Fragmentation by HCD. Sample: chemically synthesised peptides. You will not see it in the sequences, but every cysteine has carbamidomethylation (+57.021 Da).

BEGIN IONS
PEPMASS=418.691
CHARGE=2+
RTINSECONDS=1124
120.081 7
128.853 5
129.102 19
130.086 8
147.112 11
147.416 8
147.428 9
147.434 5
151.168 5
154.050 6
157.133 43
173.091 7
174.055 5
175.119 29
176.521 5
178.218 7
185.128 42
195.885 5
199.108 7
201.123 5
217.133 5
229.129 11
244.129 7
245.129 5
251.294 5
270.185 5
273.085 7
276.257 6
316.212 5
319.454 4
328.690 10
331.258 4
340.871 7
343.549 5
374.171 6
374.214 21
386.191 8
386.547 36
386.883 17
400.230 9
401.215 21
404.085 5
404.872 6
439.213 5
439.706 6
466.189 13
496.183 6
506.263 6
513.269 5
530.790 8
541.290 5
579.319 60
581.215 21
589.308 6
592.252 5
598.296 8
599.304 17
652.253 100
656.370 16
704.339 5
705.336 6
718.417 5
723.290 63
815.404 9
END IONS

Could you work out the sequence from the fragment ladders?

A precursor at m/z 418.691 with charge 2+ means a neutral mass of 835.367 Da.

Take water plus a proton (19.018) as the start and read the y series from the C-terminus:
y1 175.119: +156.101 = R
y3 466.189: +291.070 = perhaps C(+57.02) + M (order unknown)
y4 581.215: +115.026 = D
y5 652.253: +71.038 = A
y6 723.290: +71.037 = A
From the final y ion to the full peptide (MH+): 113.08 = L/I

What the steps support is LAAD<gap 291.070>R; they leave the rest open. Mass does not tell L from I, so L stands for either.

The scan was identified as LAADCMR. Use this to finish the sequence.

C(cam)M weighs 291.071, for the gap of 291.070.
Calculated mass 835.368 Da; observed 835.367 Da.

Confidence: near certain, 98%
Marked peaks: 157.133 a2; 175.119 y1; 185.128 b2; 466.189 y3; 581.215 y4; 652.253 y5; 723.290 y6